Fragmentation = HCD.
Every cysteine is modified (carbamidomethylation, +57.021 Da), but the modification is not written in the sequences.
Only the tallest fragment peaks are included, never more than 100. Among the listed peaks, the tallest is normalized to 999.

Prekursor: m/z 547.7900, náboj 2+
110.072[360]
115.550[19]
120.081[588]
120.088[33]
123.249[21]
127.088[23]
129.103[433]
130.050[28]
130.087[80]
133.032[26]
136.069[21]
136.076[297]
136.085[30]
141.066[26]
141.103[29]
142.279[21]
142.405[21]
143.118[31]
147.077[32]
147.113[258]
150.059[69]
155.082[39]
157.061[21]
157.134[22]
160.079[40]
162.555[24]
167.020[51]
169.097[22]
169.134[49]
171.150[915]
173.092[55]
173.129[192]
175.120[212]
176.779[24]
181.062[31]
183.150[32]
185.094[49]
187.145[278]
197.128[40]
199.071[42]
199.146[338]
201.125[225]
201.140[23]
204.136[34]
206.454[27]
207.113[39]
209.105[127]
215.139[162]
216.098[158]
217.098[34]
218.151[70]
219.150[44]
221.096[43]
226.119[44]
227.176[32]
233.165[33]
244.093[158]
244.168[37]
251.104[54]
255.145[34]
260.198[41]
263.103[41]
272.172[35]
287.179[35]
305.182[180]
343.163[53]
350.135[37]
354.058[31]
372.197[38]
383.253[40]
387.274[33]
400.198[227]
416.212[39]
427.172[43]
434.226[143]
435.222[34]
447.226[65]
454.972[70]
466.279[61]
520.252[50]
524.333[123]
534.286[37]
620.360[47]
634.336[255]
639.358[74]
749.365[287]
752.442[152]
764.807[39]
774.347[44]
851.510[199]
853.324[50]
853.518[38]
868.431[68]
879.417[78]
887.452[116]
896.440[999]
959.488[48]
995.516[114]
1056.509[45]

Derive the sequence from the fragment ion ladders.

The precursor at m/z 547.7900 with charge 2+ has a neutral mass of 1093.565 Da.

y-ion ladder, read starting at the C-terminus, from H2O plus a proton (19.018):
y1 147.113: +128.095 = K
y2 218.151: +71.038 = A
y3 305.182: +87.031 = S
y4 434.226: +129.044 = E
y6 634.336: +200.110 = a gap that may be L/I + S, or T + V (this step gives no order)
y7 749.365: +115.029 = D
y8 896.440: +147.075 = F
y9 995.516: +99.076 = V
From the last y ion up to MH+: 99.06 = V

Reading, N- to C-terminus: VVFD[gap 200.110]ESAK (unresolved stretches are given as masses).

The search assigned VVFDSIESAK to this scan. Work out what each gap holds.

The gap of 200.110 is SI, calculated 200.116.
The peptide's calculated mass is 1093.566 Da.

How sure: very strong
Fragment annotation: 896.440 is y(8), 171.150 is a(2), 120.081 is immonium F, 129.103 is y(1)-H2O, 199.146 is b(2), 749.365 is y(7), 147.113 is y(1), 634.336 is y(6), 201.125 is y(2)-NH3, 305.182 is y(3), 434.226 is y(4), 995.516 is y(9), 130.087 is y(1)-NH3, 879.417 is y(8)-NH3, 218.151 is y(2), 263.103 is internal FD, 416.212 is y(4)-H2O, 350.135 is internal FDS